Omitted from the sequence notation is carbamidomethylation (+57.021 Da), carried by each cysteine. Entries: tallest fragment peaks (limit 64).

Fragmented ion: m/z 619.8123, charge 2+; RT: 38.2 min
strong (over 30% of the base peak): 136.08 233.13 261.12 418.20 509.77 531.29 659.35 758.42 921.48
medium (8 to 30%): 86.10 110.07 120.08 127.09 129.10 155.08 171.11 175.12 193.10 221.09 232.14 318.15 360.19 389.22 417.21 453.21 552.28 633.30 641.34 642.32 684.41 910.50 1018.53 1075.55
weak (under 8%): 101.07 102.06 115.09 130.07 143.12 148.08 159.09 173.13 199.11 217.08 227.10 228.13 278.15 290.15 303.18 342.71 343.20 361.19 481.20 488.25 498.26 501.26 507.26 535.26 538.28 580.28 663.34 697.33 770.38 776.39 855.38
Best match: YGPYVQLGEGR - confident, 99%
Molecular formula: C56H83N15O17
Theoretical neutral mass: 1237.6091 Da
Mass error: +0.7 ppm
Matched intensity: 83%
Cleavages seen: 10 of 10
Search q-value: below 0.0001
Source protein: DNA topoisomerase 1 (topA, Q0RBI4)
Taxon: Frankia alni
Observed mass: 1237.610 Da
Assignments:
y1+: 175.12
y2+: 232.14
y3+: 361.19
y4+: 418.20
y5+: 531.29
y6+: 659.35
y7+: 758.42
y8+: 921.48
y9+: 1018.53
y9++: 509.77
y10+: 1075.55
y10++: 538.28
b2+: 221.09
b3+: 318.15
b4+: 481.20
b5+: 580.28
y6-H2O+: 641.34
y6-NH3+: 642.32
y9-NH3++: 501.26
a2+: 193.10
a3+: 290.15
a4+: 453.21
a5+: 552.28
int. GP-CO: 127.09
int. LG-CO: 143.12
int. GP: 155.08
int. LG: 171.11
int. VQ: 228.13
int. PY-CO: 233.13
int. PY: 261.12
int. PYV: 360.19
int. GPYV: 417.21
int. PYVQ: 488.25
immonium L/I: 86.10
immonium Q: 101.07
immonium E: 102.06
immonium Y: 136.08

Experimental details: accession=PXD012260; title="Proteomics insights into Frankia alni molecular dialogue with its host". Sample organism: Frankia alni ACN14a. Sample conditions: strain: ACN14a. The proteins were cleaved with trypsin. Data were collected on Q Exactive.